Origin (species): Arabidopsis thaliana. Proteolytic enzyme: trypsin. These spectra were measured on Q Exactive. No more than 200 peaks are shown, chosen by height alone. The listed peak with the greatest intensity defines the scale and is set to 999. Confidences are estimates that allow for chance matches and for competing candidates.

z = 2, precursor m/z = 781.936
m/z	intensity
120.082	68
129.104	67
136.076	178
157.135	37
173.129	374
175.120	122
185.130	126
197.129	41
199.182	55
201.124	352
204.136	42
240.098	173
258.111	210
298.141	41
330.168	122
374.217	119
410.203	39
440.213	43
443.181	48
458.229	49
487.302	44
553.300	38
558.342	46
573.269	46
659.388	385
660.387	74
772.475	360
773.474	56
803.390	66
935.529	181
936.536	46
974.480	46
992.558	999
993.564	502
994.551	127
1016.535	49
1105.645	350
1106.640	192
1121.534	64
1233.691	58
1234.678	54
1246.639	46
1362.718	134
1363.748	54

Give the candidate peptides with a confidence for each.
TVEQLGYITALAQR
P(correct): 99%
Not ruled out: none found

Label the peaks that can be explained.
imm Y: 136.08
internal-AL-CO: 157.14
a2: 173.13
y1: 175.12
internal-AL: 185.13
b2: 201.12
internal-EQ-H2O: 240.10
internal-EQ: 258.11
b3: 330.17
y3: 374.22
b4-H2O: 440.21
b4: 458.23
y4: 487.30
b5-H2O: 553.30
y5: 558.34
y6: 659.39
y6 isotope: 660.39
y7: 772.48
y7 isotope: 773.47
y8: 935.53
y8 isotope: 936.54
y9: 992.56
y9 isotope: 993.56
y10: 1105.65
y10 isotope: 1106.64
y11: 1233.69

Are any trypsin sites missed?
None were missed.

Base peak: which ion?
That peak, m/z 992.558, is y9: the last 9 residues (GYITALAQR), charge 1+.